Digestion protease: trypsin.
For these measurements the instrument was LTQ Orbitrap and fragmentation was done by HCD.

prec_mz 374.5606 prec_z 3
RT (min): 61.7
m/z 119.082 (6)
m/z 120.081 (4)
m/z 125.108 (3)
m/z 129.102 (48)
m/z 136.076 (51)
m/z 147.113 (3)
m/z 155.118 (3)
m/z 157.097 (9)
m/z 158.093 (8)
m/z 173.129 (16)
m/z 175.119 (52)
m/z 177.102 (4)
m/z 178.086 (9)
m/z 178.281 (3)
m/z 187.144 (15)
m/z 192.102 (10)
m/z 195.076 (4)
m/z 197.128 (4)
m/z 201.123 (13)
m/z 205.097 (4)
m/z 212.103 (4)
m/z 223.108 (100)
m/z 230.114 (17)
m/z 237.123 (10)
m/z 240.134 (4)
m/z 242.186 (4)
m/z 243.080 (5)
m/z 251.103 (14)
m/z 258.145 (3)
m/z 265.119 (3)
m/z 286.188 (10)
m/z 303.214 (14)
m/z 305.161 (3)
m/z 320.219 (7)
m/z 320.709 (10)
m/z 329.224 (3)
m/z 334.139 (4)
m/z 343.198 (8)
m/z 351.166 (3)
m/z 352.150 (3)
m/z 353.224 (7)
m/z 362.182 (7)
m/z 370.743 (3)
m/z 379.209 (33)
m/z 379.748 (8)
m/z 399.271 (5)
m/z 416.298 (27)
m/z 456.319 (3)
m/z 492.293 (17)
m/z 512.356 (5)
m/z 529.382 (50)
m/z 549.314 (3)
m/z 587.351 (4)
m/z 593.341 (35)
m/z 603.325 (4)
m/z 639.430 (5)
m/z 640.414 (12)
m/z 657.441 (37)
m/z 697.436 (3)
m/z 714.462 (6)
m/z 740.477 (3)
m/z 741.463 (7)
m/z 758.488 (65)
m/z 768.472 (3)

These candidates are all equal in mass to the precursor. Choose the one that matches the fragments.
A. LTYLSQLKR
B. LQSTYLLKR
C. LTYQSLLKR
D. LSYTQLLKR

Option D: LSYTQLLKR.

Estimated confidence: 99%
Annotated peaks: int. SY-CO 223.108, y6 758.488, y1 175.119, immonium Y 136.076, y4 529.382, y5 657.441, y3 416.298, int. TQ 230.114, a2 173.129, int. SY 251.103, y2 303.214, b2 201.123, y5-NH3 640.414, y5-NH3++ 320.709, int. YT-CO 237.123, y2-NH3 286.188, int. TQL 343.198, y6++ 379.748, y1-NH3 158.093, y6-NH3 741.463, y3-NH3 399.271, y4-NH3 512.356, int. SYT-H2O 334.139, int. LK 242.186, int. TQ-H2O 212.103, y6-H2O++ 370.743, y6-H2O 740.477, int. YT 265.119, y5++ 329.224, int. SYT 352.150
Apparently also in the isolation window: GVTLGFR (2+, m/z 375.22): b2 157.097, b3 258.145, y3 379.209, y4 492.293, y5 593.341